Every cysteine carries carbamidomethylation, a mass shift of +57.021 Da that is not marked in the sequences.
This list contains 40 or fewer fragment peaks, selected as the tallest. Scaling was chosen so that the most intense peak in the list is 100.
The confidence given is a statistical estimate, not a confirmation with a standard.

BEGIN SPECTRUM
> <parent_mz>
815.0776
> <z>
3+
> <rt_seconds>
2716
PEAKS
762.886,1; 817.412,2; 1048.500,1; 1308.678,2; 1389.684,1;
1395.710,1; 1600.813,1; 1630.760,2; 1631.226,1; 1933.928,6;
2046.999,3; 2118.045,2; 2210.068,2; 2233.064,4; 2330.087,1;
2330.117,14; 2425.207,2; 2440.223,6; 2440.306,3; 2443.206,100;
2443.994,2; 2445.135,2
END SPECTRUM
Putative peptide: LPDAITSRPDELSEGEWEALSK (90%)
Mods: none
Explained intensity: 86%
Cleavages seen: 9 of 21
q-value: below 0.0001
Marked peaks:
b14(2+): 762.89
y9: 1048.50
b12: 1308.68
b13: 1395.71
y17: 1933.93
y18: 2047.00
y19: 2118.05
b20: 2210.07
y20: 2233.06
y21: 2330.12
parent: 2443.21

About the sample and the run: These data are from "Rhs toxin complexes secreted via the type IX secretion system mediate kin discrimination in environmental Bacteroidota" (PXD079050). The origin of the sample is Chryseobacterium nematophagum. Sample conditions: material: culture supernatant (secreted proteins); time: overnight culture; extract: TCA precipitation. Proteolysis was carried out with trypsin. Run on timsTOF HT.